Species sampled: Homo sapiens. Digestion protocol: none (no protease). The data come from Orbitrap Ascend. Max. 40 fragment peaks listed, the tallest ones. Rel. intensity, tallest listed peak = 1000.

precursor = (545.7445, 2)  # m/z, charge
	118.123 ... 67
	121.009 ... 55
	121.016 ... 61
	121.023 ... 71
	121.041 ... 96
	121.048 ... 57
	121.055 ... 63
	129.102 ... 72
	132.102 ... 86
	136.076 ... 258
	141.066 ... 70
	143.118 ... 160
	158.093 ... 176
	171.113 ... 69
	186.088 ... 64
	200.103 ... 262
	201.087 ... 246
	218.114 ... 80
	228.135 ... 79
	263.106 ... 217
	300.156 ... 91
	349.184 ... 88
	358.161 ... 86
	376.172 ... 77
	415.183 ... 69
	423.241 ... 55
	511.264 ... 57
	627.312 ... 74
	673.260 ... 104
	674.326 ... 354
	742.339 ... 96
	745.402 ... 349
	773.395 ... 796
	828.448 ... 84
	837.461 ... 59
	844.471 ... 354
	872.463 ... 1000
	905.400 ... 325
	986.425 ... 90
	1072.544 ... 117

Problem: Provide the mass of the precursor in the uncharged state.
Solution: The m/z less the proton mass (1.00728), all multiplied by 2, is 1089.474 Da.

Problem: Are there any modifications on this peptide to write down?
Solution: Modifications to report: none.

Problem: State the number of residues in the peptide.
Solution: A total of 9 residues.

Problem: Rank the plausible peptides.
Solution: NAYDEHQTL
Estimated confidence: 0.99
Alternatives: -

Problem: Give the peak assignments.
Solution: 132.102 y1; 136.076 immonium Y; 158.093 a2; 186.088 b2; 627.312 y5; 742.339 y6; 905.400 y7

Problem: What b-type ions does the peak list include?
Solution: b2.

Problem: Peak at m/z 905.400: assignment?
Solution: The identity of the m/z 905.400 peak is y7: the last 7 residues (YDEHQTL), charge 1+.

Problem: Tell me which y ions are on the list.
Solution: y1, y5, y6 and y7.